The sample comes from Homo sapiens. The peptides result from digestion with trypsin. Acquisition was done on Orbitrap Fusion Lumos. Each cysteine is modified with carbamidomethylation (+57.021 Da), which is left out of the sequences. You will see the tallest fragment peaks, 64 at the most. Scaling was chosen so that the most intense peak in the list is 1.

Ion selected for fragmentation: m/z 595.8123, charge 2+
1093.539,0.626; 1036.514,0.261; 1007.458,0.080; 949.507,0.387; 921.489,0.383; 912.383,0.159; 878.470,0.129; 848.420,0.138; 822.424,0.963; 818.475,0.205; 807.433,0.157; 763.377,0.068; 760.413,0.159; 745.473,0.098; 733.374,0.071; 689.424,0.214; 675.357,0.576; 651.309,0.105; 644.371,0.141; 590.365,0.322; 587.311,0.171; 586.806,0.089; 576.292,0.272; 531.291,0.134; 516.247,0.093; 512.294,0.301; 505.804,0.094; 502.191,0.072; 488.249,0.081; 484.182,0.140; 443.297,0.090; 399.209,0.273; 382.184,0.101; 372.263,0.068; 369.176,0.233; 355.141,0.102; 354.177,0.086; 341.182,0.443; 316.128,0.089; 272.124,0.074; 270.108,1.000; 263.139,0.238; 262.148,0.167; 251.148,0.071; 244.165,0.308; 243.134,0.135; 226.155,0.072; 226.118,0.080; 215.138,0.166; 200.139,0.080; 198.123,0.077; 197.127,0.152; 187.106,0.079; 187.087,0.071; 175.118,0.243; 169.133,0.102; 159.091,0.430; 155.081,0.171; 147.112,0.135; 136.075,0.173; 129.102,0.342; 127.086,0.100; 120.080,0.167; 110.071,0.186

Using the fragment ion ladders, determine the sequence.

The precursor m/z of 595.8123 at charge 2+ translates to a neutral mass of 1189.610 Da.

Here is the y series, read from the C-terminus and starting from water plus a proton (19.018):
y1 147.112: +128.094 = K
y2 244.165: +97.053 = P
y3 372.263: +128.098 = K
y4 443.297: +71.034 = A
y5 590.365: +147.068 = F
y6 689.424: +99.059 = V
y7 818.475: +129.051 = E
From the last y ion to the intact peptide (MH+): 372.14 = a mass that would fit W + W

What the steps support is <372.14>EVFAKPK; they leave the rest open.

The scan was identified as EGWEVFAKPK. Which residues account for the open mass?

The gap of 372.14 is EGW, calculated 372.143.
Peptide mass: 1189.613 Da (calculated).

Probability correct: 99%
Interpreted peaks:
y1: 147.112
y2: 244.165
y3: 372.263
y4: 443.297
y5: 590.365
y6: 689.424
y7: 818.475
y9²⁺: 531.291
b4: 502.191
y1-H2O: 129.102
y2-H2O: 226.155
b3-H2O: 355.141
b4-H2O: 484.182
precursor-H2O²⁺: 586.806
imm F: 120.080
imm W: 159.091